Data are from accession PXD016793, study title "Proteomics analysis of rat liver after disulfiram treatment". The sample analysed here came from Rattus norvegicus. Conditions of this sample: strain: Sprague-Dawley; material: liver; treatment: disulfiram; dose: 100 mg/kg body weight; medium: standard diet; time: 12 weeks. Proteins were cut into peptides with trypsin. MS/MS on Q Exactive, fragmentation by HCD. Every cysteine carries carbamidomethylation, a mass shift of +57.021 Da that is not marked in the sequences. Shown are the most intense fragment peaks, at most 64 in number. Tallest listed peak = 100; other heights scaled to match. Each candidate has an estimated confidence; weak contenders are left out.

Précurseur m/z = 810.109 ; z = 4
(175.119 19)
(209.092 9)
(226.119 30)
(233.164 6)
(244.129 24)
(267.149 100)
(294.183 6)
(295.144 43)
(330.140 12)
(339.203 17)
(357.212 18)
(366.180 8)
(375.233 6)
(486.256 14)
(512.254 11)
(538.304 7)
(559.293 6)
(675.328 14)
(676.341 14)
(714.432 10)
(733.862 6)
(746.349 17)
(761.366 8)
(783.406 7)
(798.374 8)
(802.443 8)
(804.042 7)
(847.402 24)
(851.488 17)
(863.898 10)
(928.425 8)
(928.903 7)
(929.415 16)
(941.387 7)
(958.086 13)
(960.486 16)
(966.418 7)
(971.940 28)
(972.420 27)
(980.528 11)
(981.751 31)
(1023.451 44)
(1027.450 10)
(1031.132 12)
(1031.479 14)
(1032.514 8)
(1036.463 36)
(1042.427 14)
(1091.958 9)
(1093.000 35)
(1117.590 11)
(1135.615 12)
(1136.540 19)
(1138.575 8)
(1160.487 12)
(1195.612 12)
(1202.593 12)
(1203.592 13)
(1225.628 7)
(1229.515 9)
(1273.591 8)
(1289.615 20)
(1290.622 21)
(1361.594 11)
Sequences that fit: {"FFASSIQHHVSDCTEMSHLGCMHYTVR": "high"}
Mods: only the fixed ones; Elemental formula: C138H205N41O42S4; Bonds covered: 14 of 26; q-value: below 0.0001; Precursor neutral mass: 3236.407 Da; Order not fixed by the main ion series: S4-H8, S11-D12, C13-E15, M16-S17, C21-H23, T25-V26
What each peak is:
175.12 y(1)
267.15 a(2)
295.14 b(2)
366.18 b(3)
375.23 y(3)
538.30 y(4)
746.35 y(12)^2
941.39 y(15)^2
958.09 y(24)^3
966.42 y(7)
981.75 y(25)^3
1023.45 y(8)
1042.43 y(17)^2
1091.96 y(18)^2
1136.54 y(9)
1160.49 y(19)^2
1273.59 y(10)